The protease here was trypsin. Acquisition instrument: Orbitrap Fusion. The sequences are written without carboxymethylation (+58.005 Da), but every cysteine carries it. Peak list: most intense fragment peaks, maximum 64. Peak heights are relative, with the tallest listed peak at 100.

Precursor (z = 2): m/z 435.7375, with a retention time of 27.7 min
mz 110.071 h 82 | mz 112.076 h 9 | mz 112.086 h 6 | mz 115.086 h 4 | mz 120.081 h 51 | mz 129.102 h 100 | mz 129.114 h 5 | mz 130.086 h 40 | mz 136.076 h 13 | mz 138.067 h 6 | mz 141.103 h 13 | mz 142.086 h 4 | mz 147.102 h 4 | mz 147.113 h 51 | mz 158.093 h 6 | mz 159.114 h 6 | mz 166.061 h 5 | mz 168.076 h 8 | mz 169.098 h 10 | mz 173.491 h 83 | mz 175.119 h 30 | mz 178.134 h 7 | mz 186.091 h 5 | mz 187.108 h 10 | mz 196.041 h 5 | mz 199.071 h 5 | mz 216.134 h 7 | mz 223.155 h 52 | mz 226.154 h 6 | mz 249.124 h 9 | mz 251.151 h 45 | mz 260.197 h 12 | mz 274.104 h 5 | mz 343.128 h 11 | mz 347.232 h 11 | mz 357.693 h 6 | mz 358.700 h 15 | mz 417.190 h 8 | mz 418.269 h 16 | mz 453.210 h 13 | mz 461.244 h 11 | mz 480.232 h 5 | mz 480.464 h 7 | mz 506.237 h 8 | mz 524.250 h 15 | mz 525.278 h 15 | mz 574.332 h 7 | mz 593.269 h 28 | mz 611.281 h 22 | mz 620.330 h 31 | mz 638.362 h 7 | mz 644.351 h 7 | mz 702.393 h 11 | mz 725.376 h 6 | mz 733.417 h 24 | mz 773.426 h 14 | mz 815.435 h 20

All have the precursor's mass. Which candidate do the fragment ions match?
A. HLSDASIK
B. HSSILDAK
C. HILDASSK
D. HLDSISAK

HLSDASIK, choice A.

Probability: 0.99
Fragment matches:
* 147.113 = y1
* 260.197 = y2
* 347.232 = y3
* 418.269 = y4
* 620.330 = y6
* 733.417 = y7
* 251.151 = b2
* 453.210 = b4
* 524.250 = b5
* 611.281 = b6
* 129.102 = y1-H2O
* 130.086 = y1-NH3
* 358.700 = y7-NH3++
* 506.237 = b5-H2O
* 593.269 = b6-H2O
* 223.155 = a2
* 274.104 = int(SDA)
* 110.071 = H immonium